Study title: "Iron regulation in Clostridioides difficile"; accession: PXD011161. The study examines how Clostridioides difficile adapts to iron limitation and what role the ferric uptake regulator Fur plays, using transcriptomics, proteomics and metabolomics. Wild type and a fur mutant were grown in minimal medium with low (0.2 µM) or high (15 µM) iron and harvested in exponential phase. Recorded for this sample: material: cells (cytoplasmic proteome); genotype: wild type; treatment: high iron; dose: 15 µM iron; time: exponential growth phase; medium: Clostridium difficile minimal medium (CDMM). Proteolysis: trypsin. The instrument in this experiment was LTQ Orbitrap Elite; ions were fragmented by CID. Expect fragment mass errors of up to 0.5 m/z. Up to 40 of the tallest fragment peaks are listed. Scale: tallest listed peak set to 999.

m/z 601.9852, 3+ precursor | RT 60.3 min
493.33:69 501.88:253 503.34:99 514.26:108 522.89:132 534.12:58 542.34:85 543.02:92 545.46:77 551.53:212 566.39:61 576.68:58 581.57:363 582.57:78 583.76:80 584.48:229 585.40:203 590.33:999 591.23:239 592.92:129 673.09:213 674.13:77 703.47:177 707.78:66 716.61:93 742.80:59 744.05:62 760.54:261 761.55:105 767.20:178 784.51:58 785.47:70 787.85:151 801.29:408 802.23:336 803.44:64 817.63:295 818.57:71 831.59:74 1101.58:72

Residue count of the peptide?
Its length is 18 residues.

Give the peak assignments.
503.34 -> y5, 590.33 -> y6 +S, 703.47 -> y7 +I, 760.54 -> y8 +G, 501.88 -> y10(2+) +NQ, 673.09 -> y13(2+) +NEV, 716.61 -> y14(2+) +S, 767.20 -> y15(2+) +T, 817.63 -> y16(2+) +T, 522.89 -> b10(2+), 801.29 -> b16(2+), 784.51 -> b8-H2O, 785.47 -> b8-NH3, 542.34 -> b11-H2O(2+) or y11-H2O(2+), 551.53 -> y11(2+) or b11(2+), 591.23 -> y6 M+1, 761.55 -> y8 M+1

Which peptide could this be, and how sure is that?
GITTSNEVNQGISSLVGK
Conf.: very strong
Runners-up: none

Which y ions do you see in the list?
y5, y6, y7, y8, y10, y13, y14, y15 and y16.

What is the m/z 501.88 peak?
You are looking at y10(2+) at m/z 501.88, which corresponds to the last 10 residues (NQGISSLVGK), charge 2+.

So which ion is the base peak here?
The identity of the m/z 590.33 peak is y6: the last 6 residues (SSLVGK), charge 1+.

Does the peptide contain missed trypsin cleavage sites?
None present.